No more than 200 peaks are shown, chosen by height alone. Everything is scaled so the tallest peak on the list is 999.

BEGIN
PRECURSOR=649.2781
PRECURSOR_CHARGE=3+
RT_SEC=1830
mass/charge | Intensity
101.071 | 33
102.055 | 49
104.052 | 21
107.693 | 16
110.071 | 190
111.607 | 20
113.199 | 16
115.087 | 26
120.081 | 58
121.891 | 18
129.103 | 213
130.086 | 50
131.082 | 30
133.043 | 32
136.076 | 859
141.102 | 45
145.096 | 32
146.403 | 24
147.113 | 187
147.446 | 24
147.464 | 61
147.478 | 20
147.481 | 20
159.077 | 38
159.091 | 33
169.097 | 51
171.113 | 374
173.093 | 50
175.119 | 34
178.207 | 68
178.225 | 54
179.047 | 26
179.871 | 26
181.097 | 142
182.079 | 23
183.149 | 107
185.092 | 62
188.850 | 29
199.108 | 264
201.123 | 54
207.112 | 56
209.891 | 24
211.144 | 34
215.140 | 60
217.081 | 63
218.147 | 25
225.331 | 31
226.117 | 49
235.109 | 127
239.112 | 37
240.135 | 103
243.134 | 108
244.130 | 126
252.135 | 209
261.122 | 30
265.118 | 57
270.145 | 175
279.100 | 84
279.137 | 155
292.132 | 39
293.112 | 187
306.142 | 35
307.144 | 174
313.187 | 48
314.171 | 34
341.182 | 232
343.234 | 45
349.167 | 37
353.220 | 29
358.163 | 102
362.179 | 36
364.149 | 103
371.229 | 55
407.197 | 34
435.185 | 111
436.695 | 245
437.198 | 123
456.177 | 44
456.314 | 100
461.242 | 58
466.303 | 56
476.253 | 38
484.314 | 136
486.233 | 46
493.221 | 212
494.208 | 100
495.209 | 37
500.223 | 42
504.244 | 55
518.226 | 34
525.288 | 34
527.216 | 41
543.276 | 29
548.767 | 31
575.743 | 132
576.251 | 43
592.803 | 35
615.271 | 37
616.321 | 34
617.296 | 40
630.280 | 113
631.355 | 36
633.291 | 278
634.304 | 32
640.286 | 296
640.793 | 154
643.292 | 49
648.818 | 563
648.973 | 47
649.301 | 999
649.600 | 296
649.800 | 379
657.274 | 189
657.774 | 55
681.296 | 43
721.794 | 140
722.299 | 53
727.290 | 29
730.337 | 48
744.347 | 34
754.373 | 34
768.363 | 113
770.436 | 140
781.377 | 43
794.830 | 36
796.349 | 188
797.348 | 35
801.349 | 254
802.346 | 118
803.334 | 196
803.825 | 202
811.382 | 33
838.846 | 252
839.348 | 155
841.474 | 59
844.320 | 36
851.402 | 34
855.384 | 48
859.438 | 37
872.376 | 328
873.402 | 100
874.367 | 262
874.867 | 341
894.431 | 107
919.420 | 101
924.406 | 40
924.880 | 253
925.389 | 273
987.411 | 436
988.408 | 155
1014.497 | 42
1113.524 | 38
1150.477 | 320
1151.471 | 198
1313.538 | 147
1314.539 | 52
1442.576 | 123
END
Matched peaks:
| m/z | ion |
|---|---|
| 147.113 | y(1) |
| 307.144 | y(2) |
| 493.221 | y(3) |
| 630.280 | y(4) |
| 801.349 | y(6) |
| 872.376 | y(7) |
| 436.695 | y(7)^2+ |
| 987.411 | y(8) |
| 494.208 | y(8)^2+ |
| 1150.477 | y(9) |
| 575.743 | y(9)^2+ |
| 1313.538 | y(10) |
| 657.274 | y(10)^2+ |
| 1442.576 | y(11) |
| 721.794 | y(11)^2+ |
| 803.334 | y(12)^2+ |
| 838.846 | y(13)^2+ |
| 874.367 | y(14)^2+ |
| 924.880 | y(15)^2+ |
| 199.108 | b(2) |
| 270.145 | b(3) |
| 341.182 | b(4) |
| 504.244 | b(5) |
| 633.291 | b(6) |
| 796.349 | b(7) |
| 129.103 | y(1)-H2O |
| 130.086 | y(1)-NH3 |
| 364.149 | y(5)-NH3^2+ |
| 181.097 | b(2)-H2O |
| 252.135 | b(3)-H2O |
| 486.233 | b(5)-H2O |
| 615.271 | b(6)-H2O |
| 171.113 | a(2) |
| 313.187 | a(4) |
| 476.253 | a(5) |
| 768.363 | a(7) |
| 145.096 | int(TA-CO) |
| 173.093 | int(TA) |
| 207.112 | int(AY-CO) |
| 226.117 | int(TAA-H2O) |
| 235.109 | int(AY) |
| 244.130 | int(TAA) |
| 265.118 | int(YE-CO) |
| 279.100 | int(YD) |
| 293.112 | int(YE) |
| 306.142 | int(AAY) |
| 407.197 | int(TAAY) |
| 435.185 | int(AAYE) |
| 456.177 | int(YEY) |
| 495.209 | int(GNHW) |
| 527.216 | int(AYEY) |
| 102.055 | immonium E |
| 110.071 | immonium H |
| 133.043 | immonium C(cam) |
| 136.076 | immonium Y |
| 159.091 | immonium W |
| 437.198 | y(7)^2+ iso1 |
| 576.251 | y(9)^2+ iso1 |
| 634.304 | b(6) iso1 |
| 657.774 | y(10)^2+ iso1 |
| 722.299 | y(11)^2+ iso1 |
| 797.348 | b(7) iso1 |
| 802.346 | y(6) iso1 |
| 803.825 | y(12)^2+ iso1 |
| 839.348 | y(13)^2+ iso1 |
| 874.867 | y(14)^2+ iso1 |
| 925.389 | y(15)^2+ iso1 |
| 988.408 | y(8) iso1 |
| 1151.471 | y(9) iso1 |
| 1314.539 | y(10) iso1 |
Matches:
  PTAAYEYYDAGNHWC[Carbamidomethyl]K - 99%
PTMs: carbamidomethylation on C15; Molecular formula: C88H116N22O27S; Share of listed intensity explained: 62%; Bonds covered: 14 of 15; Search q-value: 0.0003; Neutral mass: 1944.812 Da; Order not fixed by the main ion series: G11-N12

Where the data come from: The sample: run type: standard; material: synthetic tryptic peptide pool. Note that the data were acquired on Orbitrap Fusion ETD with HCD fragmentation. Sample: chemically synthesised peptides.